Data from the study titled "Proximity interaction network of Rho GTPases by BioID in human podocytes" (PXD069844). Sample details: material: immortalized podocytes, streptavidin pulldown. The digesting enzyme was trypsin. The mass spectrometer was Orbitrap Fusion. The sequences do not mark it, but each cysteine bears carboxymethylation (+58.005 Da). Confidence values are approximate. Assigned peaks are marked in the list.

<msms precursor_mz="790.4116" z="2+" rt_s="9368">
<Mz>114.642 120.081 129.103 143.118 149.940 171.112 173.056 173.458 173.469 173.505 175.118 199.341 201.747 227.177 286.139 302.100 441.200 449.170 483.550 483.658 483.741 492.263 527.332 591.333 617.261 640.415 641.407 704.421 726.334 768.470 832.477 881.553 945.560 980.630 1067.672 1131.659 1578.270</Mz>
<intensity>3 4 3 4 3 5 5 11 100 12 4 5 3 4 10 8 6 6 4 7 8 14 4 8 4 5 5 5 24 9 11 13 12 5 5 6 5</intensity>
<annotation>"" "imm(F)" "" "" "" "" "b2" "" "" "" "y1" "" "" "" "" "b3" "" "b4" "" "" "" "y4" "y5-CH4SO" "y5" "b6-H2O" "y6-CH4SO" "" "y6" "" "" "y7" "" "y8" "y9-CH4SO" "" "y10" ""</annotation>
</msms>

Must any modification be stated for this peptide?
Yes, the following: oxidation on M12.

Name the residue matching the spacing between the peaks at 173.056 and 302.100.
The separation is 129.044, consistent with glutamate (E) at residue mass 129.043.

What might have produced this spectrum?
DGEFSVLQLVGM(+15.99)LR
ID confidence: 0.99

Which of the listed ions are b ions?
b2, b3 and b4.

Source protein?
Ephrin type-A receptor 2 (EPHA2, P29317), residues 708 to 721.

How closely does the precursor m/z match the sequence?
Error +0.7 ppm vs. calculated m/z 790.4111.